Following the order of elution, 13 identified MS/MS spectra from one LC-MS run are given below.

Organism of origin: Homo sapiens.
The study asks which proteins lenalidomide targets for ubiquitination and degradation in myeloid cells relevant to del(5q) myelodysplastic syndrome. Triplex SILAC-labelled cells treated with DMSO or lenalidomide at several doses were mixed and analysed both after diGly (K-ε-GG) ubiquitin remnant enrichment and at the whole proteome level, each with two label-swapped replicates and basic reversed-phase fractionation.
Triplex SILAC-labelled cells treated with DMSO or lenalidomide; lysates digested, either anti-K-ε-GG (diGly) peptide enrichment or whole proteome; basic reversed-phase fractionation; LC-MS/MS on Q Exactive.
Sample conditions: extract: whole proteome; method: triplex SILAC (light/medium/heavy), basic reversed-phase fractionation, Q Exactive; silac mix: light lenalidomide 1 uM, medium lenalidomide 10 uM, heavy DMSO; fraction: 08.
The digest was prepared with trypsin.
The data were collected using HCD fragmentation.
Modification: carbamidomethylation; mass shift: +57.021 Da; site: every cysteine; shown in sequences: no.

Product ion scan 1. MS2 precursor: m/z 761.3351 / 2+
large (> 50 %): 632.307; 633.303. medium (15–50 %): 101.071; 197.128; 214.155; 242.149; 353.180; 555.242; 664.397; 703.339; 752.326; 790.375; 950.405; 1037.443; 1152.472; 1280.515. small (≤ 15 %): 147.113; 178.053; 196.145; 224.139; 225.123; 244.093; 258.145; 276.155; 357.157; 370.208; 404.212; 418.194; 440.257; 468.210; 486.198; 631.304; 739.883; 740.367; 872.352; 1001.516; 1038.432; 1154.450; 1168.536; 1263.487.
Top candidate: QLQDSCSAPMQEK, very high
Precursor error: -2.8 ppm
From protein: Protein cramped-like (CRAMP1, Q96RY5)
Species: Homo sapiens
Order not shown by the fragments: Q1-L2, P9-M10
Peaks accounted for:
| m/z | ion |
|---|---|
| 101.071 | a1 |
| 147.113 | y1 |
| 214.155 | a2 |
| 224.139 | b2-H2O |
| 225.123 | b2-NH3 |
| 242.149 | b2 |
| 244.093 | int QD |
| 258.145 | y2-H2O |
| 276.155 | y2 |
| 353.180 | b3-NH3 |
| 357.157 | int PMQ |
| 370.208 | b3 |
| 404.212 | y3 |
| 468.210 | b4-NH3 |
| 486.198 | int PMQE |
| 555.242 | b5-NH3 |
| 632.307 | y5 |
| 703.339 | y6 |
| 752.326 | parent-H2O^2 |
| 790.375 | y7 |
| 872.352 | b8-H2O |
| 950.405 | y8 |
| 1037.443 | y9 |
| 1152.472 | y10 |
| 1263.487 | y11-NH3 |
| 1280.515 | y11 |

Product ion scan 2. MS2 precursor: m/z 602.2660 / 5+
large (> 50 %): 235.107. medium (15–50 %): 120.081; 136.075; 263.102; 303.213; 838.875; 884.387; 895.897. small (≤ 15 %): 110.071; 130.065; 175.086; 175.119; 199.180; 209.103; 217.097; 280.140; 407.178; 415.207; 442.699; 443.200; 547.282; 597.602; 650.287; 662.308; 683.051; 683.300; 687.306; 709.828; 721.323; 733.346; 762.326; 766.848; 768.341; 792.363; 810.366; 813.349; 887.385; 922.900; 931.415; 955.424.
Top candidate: DFYAAHPSADAANGSNEDRGEVADEDKR, very high
Precursor error: -1.3 ppm
From protein: Polycomb complex protein BMI-1 (BMI1, P35226)
Species: Homo sapiens
Order not shown by the fragments: D1-F2, Y3-H6, P7-A9, D10-A11, E17-V22, E25-D26
Peaks accounted for:
| m/z | ion |
|---|---|
| 110.071 | imm. H |
| 120.081 | imm. F |
| 136.075 | imm. Y |
| 175.119 | y1 |
| 209.103 | int AH |
| 235.107 | a2 |
| 263.102 | b2 |
| 280.140 | int AAH |
| 303.213 | y2 |
| 443.200 | int YAAH |
| 547.282 | y4 |
| 597.602 | y16^3 |
| 662.308 | y5 |
| 683.300 | y19^3 |
| 709.828 | y12^2 |
| 733.346 | y6 |
| 766.848 | y13^2 |
| 768.341 | y22^3 |
| 810.366 | y14^2 |
| 838.875 | y15^2 |
| 887.385 | y16-NH3^2 |
| 895.897 | y16^2 |
| 922.900 | y17-NH3^2 |
| 931.415 | y17^2 |

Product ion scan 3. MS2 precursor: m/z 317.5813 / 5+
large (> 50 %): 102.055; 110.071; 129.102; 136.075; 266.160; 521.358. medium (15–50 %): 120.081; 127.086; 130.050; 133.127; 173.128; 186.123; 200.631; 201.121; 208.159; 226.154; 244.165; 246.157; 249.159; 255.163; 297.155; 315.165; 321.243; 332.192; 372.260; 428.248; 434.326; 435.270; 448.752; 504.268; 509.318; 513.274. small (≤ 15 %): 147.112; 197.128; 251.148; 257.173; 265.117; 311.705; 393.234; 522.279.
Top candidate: LGKEIEEYIHKPK, very high
Precursor error: -1.1 ppm
From protein: Exosome RNA helicase MTR4 (MTREX, P42285)
Species: Homo sapiens
Order not shown by the fragments: L1-E4
Peaks accounted for:
| m/z | ion |
|---|---|
| 102.055 | imm. E |
| 110.071 | imm. H |
| 129.102 | y1-H2O |
| 136.075 | imm. Y |
| 147.112 | y1 |
| 226.154 | y2-H2O |
| 244.165 | y2 |
| 255.163 | y4^2 |
| 297.155 | int GKE-H2O |
| 311.705 | y5^2 |
| 315.165 | int GKE |
| 372.260 | y3 |
| 393.234 | y6^2 |
| 428.248 | b4 |
| 448.752 | y7-H2O^2 |
| 509.318 | y4 |
| 513.274 | y8-H2O^2 |
| 522.279 | y8^2 |

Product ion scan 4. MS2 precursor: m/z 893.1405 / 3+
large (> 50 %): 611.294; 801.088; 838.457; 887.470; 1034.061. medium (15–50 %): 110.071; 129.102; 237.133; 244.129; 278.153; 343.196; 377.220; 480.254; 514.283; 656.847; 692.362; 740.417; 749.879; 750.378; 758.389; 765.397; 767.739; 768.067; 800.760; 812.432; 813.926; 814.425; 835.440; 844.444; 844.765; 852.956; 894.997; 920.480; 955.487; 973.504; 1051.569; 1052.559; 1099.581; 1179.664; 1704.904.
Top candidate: KDVHMPKHPELADKNVPNLHVMK, very high
Precursor error: +0.2 ppm
Order not shown by the fragments: K1-D2, P6-H8, P9-L11, N15-V16, P17-L19, M22-K23
Peaks accounted for:
| m/z | ion |
|---|---|
| 110.071 | imm. H |
| 129.102 | y1-H2O |
| 237.133 | int VH |
| 244.129 | b2 |
| 278.153 | y2 |
| 343.196 | b3 |
| 377.220 | y3 |
| 480.254 | b4 |
| 514.283 | y4 |
| 611.294 | b5 |
| 656.847 | b11^2 |
| 692.362 | b12^2 |
| 749.879 | b13^2 |
| 750.378 | b13^2 13C |
| 813.926 | b14^2 |
| 814.425 | b14^2 13C |
| 838.457 | y7 |
| 844.444 | y15-NH3^2 |
| 852.956 | y15^2 |
| 887.470 | parent-NH3^3 |
| 920.480 | b16^2 |
| 955.487 | b8-H2O |
| 973.504 | b8 |
| 1034.061 | y18^2 |
| 1051.569 | y9 |
| 1099.581 | y19^2 |
| 1179.664 | y10 |
| 1704.904 | y15 |

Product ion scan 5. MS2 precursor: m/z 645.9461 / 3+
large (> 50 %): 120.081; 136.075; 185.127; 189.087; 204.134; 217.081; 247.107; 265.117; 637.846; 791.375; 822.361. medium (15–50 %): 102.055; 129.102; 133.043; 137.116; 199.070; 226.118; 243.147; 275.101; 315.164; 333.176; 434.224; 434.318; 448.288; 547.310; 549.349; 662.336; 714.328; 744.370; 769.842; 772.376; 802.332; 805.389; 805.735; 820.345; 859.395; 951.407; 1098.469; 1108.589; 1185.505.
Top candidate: EYSENKSFCEDLTEGK, very high
Precursor error: -2.0 ppm
From protein: Geranylgeranyl pyrophosphate synthase (GGPS1, O95749)
Species: Homo sapiens
Order not shown by the fragments: E1-Y2, S3-E4, N5-K6, G15-K16
Peaks accounted for:
| m/z | ion |
|---|---|
| 102.055 | a1 |
| 120.081 | imm. F |
| 129.102 | y1-H2O |
| 133.043 | imm. C(cam) |
| 136.075 | imm. Y |
| 189.087 | int SE-CO |
| 199.070 | int SE-H2O |
| 204.134 | y2 |
| 217.081 | int SE |
| 243.147 | int NK |
| 265.117 | a2 |
| 275.101 | b2-H2O |
| 315.164 | y3-H2O |
| 333.176 | y3 |
| 434.224 | y4 |
| 547.310 | y5 |
| 662.336 | y6 |
| 714.328 | y12^2 |
| 769.842 | y13-H2O^2 |
| 791.375 | y7 |
| 802.332 | b13^2 |
| 820.345 | b7-H2O |
| 822.361 | y14^2 |
| 951.407 | y8 |
| 1098.469 | y9 |
| 1185.505 | y10 |

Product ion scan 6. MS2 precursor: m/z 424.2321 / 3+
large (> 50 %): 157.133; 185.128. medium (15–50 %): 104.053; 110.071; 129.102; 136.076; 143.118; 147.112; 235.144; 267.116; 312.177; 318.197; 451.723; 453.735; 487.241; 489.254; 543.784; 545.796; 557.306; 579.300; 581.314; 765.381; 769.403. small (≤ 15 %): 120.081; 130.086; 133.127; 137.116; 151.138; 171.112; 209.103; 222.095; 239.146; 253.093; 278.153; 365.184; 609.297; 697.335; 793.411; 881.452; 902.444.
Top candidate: LALAHDTALSMK, very high
Precursor error: -0.5 ppm
From protein: TPR and ankyrin repeat-containing protein 1 (TRANK1, O15050)
Species: Homo sapiens
Order not shown by the fragments: D6-A8
Peaks accounted for:
| m/z | ion |
|---|---|
| 104.053 | imm. M |
| 110.071 | imm. H |
| 129.102 | y1-H2O |
| 130.086 | y1-NH3 |
| 147.112 | y1 |
| 157.133 | a2 |
| 185.128 | b2 |
| 209.103 | int AH |
| 253.093 | int HD |
| 278.153 | y2 |
| 365.184 | y3 |
| 451.723 | y8^2 |
| 487.241 | y9^2 |
| 543.784 | y10^2 |
| 579.300 | y11^2 |
| 765.381 | y7 |
| 793.411 | b8 |
| 902.444 | y8 |

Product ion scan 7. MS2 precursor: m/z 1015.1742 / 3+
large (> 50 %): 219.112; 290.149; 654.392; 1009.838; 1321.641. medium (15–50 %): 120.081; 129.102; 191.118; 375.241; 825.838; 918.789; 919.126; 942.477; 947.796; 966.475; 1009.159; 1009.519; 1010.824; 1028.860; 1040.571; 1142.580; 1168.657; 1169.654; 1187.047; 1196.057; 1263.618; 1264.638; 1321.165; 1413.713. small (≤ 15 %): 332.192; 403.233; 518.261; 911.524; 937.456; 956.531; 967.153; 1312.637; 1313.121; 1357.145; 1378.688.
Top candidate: FAALDNEEEDKEEEIIKEKEPPKQGK, high
Precursor error: -0.8 ppm
From protein: ATP-binding cassette sub-family F member 1 (ABCF1, Q8NE71)
Species: Homo sapiens
Order not shown by the fragments: F1-A2, N6-I16, K19-E20, P21-K23, Q24-K26
Peaks accounted for:
| m/z | ion |
|---|---|
| 120.081 | imm. F |
| 129.102 | y1-H2O |
| 191.118 | a2 |
| 219.112 | b2 |
| 290.149 | b3 |
| 332.192 | y3 |
| 375.241 | a4 |
| 403.233 | b4 |
| 518.261 | b5 |
| 654.392 | y6 |
| 911.524 | y8 |
| 918.789 | y23^3 |
| 919.126 | y23^3 13C |
| 942.477 | y24^3 |
| 1009.159 | parent-H2O^3 |
| 1040.571 | y9 |
| 1168.657 | y10 |
| 1169.654 | y10 13C |
| 1187.047 | b20-NH3^2 |
| 1263.618 | y21^2 |
| 1312.637 | y22-NH3^2 |

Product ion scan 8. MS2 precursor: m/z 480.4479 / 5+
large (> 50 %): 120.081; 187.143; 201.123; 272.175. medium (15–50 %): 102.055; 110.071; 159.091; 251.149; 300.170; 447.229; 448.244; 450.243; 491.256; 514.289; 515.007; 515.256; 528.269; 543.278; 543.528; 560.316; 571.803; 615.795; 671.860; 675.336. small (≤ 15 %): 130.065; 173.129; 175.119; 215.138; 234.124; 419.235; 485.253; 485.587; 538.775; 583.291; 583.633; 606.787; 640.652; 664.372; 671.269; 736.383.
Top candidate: DILHATFEESLDKTSHSVGRR, high
Precursor error: -0.2 ppm
From protein: General transcription factor 3C polypeptide 1 (GTF3C1, Q12789)
Species: Homo sapiens
Order not shown by the fragments: D1-H4, A5-T6, F7-E8, T14-R20
Peaks accounted for:
| m/z | ion |
|---|---|
| 102.055 | imm. E |
| 110.071 | imm. H |
| 120.081 | imm. F |
| 175.119 | y1 |
| 201.123 | a2 |
| 419.235 | y11^3 |
| 448.244 | y12^3 |
| 450.243 | y8^2 |
| 491.256 | y13^3 |
| 514.289 | y9^2 |
| 571.803 | y10^2 |
| 583.291 | y15^3 |
| 640.652 | y17^3 |
| 671.860 | y12^2 |
| 736.383 | y13^2 |

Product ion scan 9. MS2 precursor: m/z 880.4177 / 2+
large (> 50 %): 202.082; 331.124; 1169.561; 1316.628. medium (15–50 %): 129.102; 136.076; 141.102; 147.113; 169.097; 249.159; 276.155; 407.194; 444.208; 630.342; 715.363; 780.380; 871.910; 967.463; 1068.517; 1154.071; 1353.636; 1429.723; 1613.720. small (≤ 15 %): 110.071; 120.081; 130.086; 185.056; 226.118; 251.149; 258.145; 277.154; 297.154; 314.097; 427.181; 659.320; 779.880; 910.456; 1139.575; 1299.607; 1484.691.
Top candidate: SNELFTTFRQEMEK, very high
Precursor error: -2.2 ppm
From protein: Gamma-taxilin (TXLNG, Q9NUQ3)
Species: Homo sapiens
Order not shown by the fragments: S1-N2, F8-E11
Peaks accounted for:
| m/z | ion |
|---|---|
| 120.081 | imm. F |
| 129.102 | y1-H2O |
| 130.086 | y1-NH3 |
| 147.113 | y1 |
| 185.056 | b2-NH3 |
| 202.082 | b2 |
| 258.145 | y2-H2O |
| 276.155 | y2 |
| 314.097 | b3-NH3 |
| 331.124 | b3 |
| 407.194 | y3 |
| 427.181 | b4-NH3 |
| 444.208 | b4 |
| 715.363 | y11^2 |
| 779.880 | y12^2 |
| 780.380 | y12^2 13C |
| 871.910 | parent-NH3^2 |
| 967.463 | y7 |
| 1068.517 | y8 |
| 1169.561 | y9 |
| 1299.607 | y10-NH3 |
| 1316.628 | y10 |
| 1353.636 | b11 |
| 1429.723 | y11 |
| 1484.691 | b12 |
| 1613.720 | b13 |

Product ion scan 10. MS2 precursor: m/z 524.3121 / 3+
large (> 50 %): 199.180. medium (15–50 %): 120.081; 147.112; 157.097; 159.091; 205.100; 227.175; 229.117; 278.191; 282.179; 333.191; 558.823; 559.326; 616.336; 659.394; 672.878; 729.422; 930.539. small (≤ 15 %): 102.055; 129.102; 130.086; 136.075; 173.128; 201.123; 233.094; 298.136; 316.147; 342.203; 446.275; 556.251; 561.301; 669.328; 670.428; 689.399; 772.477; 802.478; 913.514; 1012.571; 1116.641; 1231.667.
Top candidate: ILLDSVQLKDLWK, very high
Precursor error: +0.9 ppm
From protein: 1-phosphatidylinositol 3-phosphate 5-kinase (PIKFYVE, Q9Y2I7)
Species: Homo sapiens
Order not shown by the fragments: S5-V6
Peaks accounted for:
| m/z | ion |
|---|---|
| 129.102 | y1-H2O |
| 130.086 | y1-NH3 |
| 147.112 | y1 |
| 159.091 | imm. W |
| 199.180 | a2 |
| 201.123 | int LD-CO |
| 227.175 | b2 |
| 229.117 | int LD |
| 316.147 | int LDS |
| 333.191 | y2 |
| 342.203 | int LLD |
| 446.275 | y3 |
| 558.823 | y9^2 |
| 559.326 | y9^2 13C |
| 561.301 | y4 |
| 616.336 | y10^2 |
| 672.878 | y11^2 |
| 689.399 | y5 |
| 729.422 | y12^2 |
| 802.478 | y6 |
| 913.514 | y7-NH3 |
| 930.539 | y7 |
| 1012.571 | y8-NH3 |
| 1116.641 | y9 |
| 1231.667 | y10 |

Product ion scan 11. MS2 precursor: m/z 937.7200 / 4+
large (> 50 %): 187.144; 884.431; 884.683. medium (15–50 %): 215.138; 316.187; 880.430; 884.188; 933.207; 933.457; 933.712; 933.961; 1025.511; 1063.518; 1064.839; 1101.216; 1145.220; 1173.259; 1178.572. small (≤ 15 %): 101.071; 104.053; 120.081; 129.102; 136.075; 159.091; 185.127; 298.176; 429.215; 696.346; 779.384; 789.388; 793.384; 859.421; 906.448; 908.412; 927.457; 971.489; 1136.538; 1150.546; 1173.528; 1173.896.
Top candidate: TITMLDEQKEQLNRIEEGLDQINKDMRETEK, high
Precursor error: +1.4 ppm
From protein: Synaptosomal-associated protein 23 (SNAP23, O00161)
Species: Homo sapiens
Order not shown by the fragments: T1-I2, D6-D20, Q21-I22, N23-K24, M26-K31
Peaks accounted for:
| m/z | ion |
|---|---|
| 101.071 | imm. Q |
| 104.053 | imm. M |
| 129.102 | y1-H2O |
| 187.144 | a2 |
| 215.138 | b2 |
| 298.176 | b3-H2O |
| 316.187 | b3 |
| 429.215 | b4-H2O |
| 696.346 | y11^2 |
| 793.384 | y6 |
| 884.188 | y29^4 |
| 908.412 | y7 |
| 933.207 | parent-H2O^4 |
| 933.457 | parent-NH3^4 |
| 933.712 | parent-NH3^4 13C |
| 933.961 | parent-NH3^4 13C2 |
| 1063.518 | y26^3 |
| 1101.216 | y27^3 |
| 1150.546 | y9 |
| 1178.572 | y29^3 |

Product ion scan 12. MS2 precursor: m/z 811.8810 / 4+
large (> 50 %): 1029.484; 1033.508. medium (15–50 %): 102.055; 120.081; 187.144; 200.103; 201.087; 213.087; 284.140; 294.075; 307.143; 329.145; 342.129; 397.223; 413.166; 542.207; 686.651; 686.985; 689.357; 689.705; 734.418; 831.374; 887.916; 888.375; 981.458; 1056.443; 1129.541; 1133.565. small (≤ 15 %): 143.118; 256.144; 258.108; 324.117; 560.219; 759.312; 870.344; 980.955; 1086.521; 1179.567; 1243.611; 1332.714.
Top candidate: ETEAEAQEVSLPWLVMEHLDKNECVCK, high
Precursor error: +1.9 ppm
From protein: DENN domain-containing protein 3 (DENND3, A2RUS2)
Species: Homo sapiens
Order not shown by the fragments: E1-E5, A6-Q7, E8-V9, S10-L11, V15-V25, C26-K27
Peaks accounted for:
| m/z | ion |
|---|---|
| 102.055 | a1 |
| 200.103 | int AQ |
| 201.087 | int EA |
| 213.087 | b2-H2O |
| 256.144 | int PW-CO |
| 258.108 | int QE |
| 284.140 | int PW |
| 307.143 | y2 |
| 329.145 | int EAQ |
| 342.129 | b3-H2O |
| 397.223 | int LPW |
| 413.166 | b4-H2O |
| 542.207 | b5-H2O |
| 560.219 | b5 |
| 686.651 | y16^3 |
| 686.985 | y16^3 13C |
| 759.312 | b7 |
| 831.374 | y13^2 |
| 870.344 | b8-H2O |
| 887.916 | y14^2 |
| 980.955 | y15^2 |
| 981.458 | y15^2 13C |
| 1029.484 | y16^2 |
| 1056.443 | b10-H2O |
| 1129.541 | y18^2 |

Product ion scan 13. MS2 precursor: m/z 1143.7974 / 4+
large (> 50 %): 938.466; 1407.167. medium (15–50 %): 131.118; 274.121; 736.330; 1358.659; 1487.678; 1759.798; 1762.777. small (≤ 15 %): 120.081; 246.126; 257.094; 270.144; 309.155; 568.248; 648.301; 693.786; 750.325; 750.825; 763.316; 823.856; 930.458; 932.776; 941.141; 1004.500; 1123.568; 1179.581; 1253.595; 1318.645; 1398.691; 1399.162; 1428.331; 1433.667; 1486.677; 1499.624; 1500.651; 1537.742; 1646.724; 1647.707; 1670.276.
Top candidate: LCSEMEELAEHGIFLPPNMQGLTDDQIEELKLKDEWGEK, high
Precursor error: +1.3 ppm
From protein: Cilia- and flagella-associated protein 298 (CFAP298, P57076)
Species: Homo sapiens
Order not shown by the fragments: L1-C2, S3-G12, P17-Q20, G21-D24, D25-K31, L32-K33, E35-K39
Peaks accounted for:
| m/z | ion |
|---|---|
| 120.081 | imm. F |
| 246.126 | a2 |
| 274.121 | b2 |
| 309.155 | int PPN |
| 648.301 | y5 |
| 693.786 | b12^2 |
| 750.325 | b13^2 |
| 750.825 | b13^2 13C |
| 763.316 | y6 |
| 823.856 | b14^2 |
| 930.458 | y15^2 |
| 938.466 | y24^3 |
| 1004.500 | y8 |
| 1123.568 | y19^2 |
| 1358.659 | y23^2 |
| 1398.691 | y24-NH3^2 |
| 1407.167 | y24^2 |
| 1433.667 | y37^3 |
| 1499.624 | b13 |
| 1646.724 | b14 |
| 1759.798 | b15 |